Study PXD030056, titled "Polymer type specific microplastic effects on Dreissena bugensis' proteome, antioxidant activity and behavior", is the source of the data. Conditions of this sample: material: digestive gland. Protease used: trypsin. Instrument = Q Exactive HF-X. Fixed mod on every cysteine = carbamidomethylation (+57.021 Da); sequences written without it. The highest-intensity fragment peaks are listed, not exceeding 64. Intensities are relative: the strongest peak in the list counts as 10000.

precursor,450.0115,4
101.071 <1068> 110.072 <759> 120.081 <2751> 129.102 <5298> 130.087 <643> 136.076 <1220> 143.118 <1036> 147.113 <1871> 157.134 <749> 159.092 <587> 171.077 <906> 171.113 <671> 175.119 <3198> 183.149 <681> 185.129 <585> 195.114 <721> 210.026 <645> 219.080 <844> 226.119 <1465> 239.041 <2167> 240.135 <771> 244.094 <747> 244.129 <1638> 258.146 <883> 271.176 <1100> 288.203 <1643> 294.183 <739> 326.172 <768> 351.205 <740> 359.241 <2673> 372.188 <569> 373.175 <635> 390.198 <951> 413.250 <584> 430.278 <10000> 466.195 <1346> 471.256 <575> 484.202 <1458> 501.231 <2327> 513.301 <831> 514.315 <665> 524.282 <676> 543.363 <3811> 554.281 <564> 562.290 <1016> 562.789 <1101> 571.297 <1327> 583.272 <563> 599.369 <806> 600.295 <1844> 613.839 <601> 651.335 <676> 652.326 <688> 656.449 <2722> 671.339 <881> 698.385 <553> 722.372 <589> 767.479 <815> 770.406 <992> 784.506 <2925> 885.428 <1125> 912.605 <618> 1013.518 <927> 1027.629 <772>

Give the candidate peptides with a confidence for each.
KEDQVAVDKQILAAIR
Certainty: 99%
Close rivals: -

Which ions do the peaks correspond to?
immonium Q: 101.071
internal VA-28: 143.118
internal LA-28: 157.134
internal VA: 171.113
y1: 175.119
internal LA: 185.129
b2-18: 240.135
internal DQ: 244.094
internal DK: 244.129
b2: 258.146
y2-17: 271.176
y2: 288.203
y3: 359.241
internal DKQ: 372.188
b3: 373.175
y4-17: 413.250
y4: 430.278
internal VDKQ: 471.256
b4-17: 484.202
b4: 501.231
y9^2+: 514.315
y5: 543.363
b10-18^2+: 562.290
b10-17^2+: 562.789
b10^2+: 571.297
b5-17: 583.272
y11^2+: 599.369
b5: 600.295
y6: 656.449
b6: 671.339
y7-17: 767.479
b7: 770.406
y7: 784.506
b8: 885.428
y8: 912.605
b9: 1013.518
y9: 1027.629

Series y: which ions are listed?
y1, y2, y3, y4, y5, y6, y7, y8, y9 and y11.

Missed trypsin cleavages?
The chain stayed uncut after K1 and K9, which makes 2.

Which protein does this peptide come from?
Large ribosomal subunit protein eL6 (DPMN_010615, A0A9D4RZ92, Dreissena polymorpha), residues 170 to 185.